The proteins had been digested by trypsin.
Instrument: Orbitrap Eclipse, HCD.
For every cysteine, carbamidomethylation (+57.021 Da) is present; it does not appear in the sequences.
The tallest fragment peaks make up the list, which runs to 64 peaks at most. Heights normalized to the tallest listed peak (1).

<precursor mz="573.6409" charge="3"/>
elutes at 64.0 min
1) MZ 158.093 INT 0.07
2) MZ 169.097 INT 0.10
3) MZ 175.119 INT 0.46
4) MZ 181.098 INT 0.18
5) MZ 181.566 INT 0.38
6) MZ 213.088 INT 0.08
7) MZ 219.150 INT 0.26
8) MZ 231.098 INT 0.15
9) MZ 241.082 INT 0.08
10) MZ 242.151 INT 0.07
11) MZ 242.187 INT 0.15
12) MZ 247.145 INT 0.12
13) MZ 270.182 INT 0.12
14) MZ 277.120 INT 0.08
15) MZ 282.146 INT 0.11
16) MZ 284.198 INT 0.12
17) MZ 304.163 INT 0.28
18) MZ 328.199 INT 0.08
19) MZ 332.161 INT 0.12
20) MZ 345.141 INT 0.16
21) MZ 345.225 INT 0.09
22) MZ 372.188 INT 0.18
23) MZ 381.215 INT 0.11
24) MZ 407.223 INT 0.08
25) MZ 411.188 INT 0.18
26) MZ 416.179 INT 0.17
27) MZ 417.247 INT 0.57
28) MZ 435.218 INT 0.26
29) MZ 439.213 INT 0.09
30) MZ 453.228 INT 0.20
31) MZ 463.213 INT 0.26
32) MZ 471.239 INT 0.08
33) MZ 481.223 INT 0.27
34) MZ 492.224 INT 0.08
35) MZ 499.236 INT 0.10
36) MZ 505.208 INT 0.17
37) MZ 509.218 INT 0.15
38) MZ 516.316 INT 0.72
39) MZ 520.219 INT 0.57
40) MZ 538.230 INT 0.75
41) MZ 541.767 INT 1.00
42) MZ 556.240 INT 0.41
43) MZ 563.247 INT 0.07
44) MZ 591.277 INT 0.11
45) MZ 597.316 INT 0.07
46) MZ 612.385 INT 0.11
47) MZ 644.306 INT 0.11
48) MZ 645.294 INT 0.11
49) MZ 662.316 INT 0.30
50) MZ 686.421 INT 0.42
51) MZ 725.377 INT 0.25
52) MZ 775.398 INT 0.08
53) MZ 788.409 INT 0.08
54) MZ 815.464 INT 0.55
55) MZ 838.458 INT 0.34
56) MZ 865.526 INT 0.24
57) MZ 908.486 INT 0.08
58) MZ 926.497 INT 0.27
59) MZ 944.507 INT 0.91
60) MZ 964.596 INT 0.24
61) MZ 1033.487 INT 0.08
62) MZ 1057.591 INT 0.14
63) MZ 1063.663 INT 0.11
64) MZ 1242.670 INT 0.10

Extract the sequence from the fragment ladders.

The precursor is at m/z 573.6409, its charge is 3+, and its neutral mass is 1717.901 Da.

y series, read from the C-terminus, beginning at water plus a proton (19.018):
y1 175.119: +156.101 = R
y2 304.163: +129.044 = E
y3 417.247: +113.084 = L/I
y4 516.316: +99.069 = V
y? 686.421: +170.105 = a gap (could be A + V, or G + L/I, in either order)
y? 815.464: +129.043 = E
y? 944.507: +129.043 = E
y? 1057.591: +113.084 = L/I
y? 1242.670: +185.079 = a gap (could be A + N, or G + Q, in either order)
Final y -> MH+: 476.24 = an unresolved gap

b series from the N-terminal end, starting value H+ (1.007):
b2 247.145: +246.138 = a gap (could be F + V, in either order)
b? 591.277: +344.132 = an unresolved gap
b? 662.316: +71.039 = A
b? 775.398: +113.082 = L/I
b? 1033.487: +258.089 = maybe E + E

Between the cleavages of b 247.145 and y 1242.670, by the precursor mass: 230.10 = a gap (could be E + T, or M + V, in either order)
Between the cleavages of b 591.277 and y 1242.670, by the precursor mass: 114.03 = N

These singly charged ions give only part of the sequence: [gap 246.138][gap 230.10]NALEE[gap 170.105]VLER. Each L may be isoleucine.

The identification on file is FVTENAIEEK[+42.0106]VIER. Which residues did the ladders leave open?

Gap 246.138 -> FV (246.137)
Gap 230.10 -> TE (230.090)
Gap 170.105 -> K[+42.0106] (170.106)
The whole peptide comes to 1717.889 Da, against 1717.901 measured.

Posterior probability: 99%
Fragment matches: 158.093 [y1-NH3]; 175.119 [y1]; 219.150 [a2]; 247.145 [b2]; 304.163 [y2]; 345.141 [internal TEN]; 416.179 [internal TENA]; 417.247 [y3]; 516.316 [y4]; 591.277 [b5]; 644.306 [b6-H2O]; 645.294 [b6-NH3]; 662.316 [b6]; 686.421 [y5]; 775.398 [b7]; 815.464 [y6]; 926.497 [y7-H2O]; 944.507 [y7]; 1033.487 [b9]; 1057.591 [y8]; 1242.670 [y10]